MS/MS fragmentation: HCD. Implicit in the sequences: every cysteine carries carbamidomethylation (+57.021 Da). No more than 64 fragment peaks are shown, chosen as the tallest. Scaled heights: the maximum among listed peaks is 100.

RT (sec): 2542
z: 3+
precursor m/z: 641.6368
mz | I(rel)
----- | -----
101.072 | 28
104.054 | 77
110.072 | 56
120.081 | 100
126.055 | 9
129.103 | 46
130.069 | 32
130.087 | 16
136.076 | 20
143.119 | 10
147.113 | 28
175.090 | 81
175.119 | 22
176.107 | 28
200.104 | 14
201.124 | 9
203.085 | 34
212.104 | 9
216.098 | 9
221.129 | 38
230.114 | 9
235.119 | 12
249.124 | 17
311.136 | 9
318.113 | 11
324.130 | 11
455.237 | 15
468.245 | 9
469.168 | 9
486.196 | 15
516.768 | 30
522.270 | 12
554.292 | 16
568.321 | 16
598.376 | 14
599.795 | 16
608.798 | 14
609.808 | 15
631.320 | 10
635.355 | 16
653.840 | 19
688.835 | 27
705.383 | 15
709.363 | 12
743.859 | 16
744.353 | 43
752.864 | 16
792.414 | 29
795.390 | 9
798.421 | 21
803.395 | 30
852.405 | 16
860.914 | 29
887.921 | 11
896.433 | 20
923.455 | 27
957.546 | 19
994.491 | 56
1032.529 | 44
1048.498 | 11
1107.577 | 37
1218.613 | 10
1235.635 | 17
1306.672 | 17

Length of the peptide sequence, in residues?
18 residues long.

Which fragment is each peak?
101.072 imm(Q), 104.054 imm(M), 110.072 imm(H), 129.103 y1-H2O, 130.087 y1-NH3, 147.113 y1, 175.090 a2, 200.104 int. QA, 203.085 b2, 318.113 b3, 455.237 y4, 554.292 y10++, 568.321 y5, 609.808 y11-NH3++, 653.840 y12++, 705.383 y6, 792.414 y7, 803.395 y15++, 852.405 y16-NH3++, 860.914 y16++, 887.921 y17-NH3++, 896.433 y17++, 923.455 y8, 994.491 y9, 1107.577 y10, 1218.613 y11-NH3, 1235.635 y11, 1306.672 y12

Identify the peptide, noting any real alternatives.
MADGNQAQLAMSHLNGHK, 99%

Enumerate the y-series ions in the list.
y1, y4, y5, y6, y7, y8, y9, y10, y11, y12, y15, y16 and y17.

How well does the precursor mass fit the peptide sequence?
Taking 641.6368 as the calculated m/z, the error equals -0.1 ppm.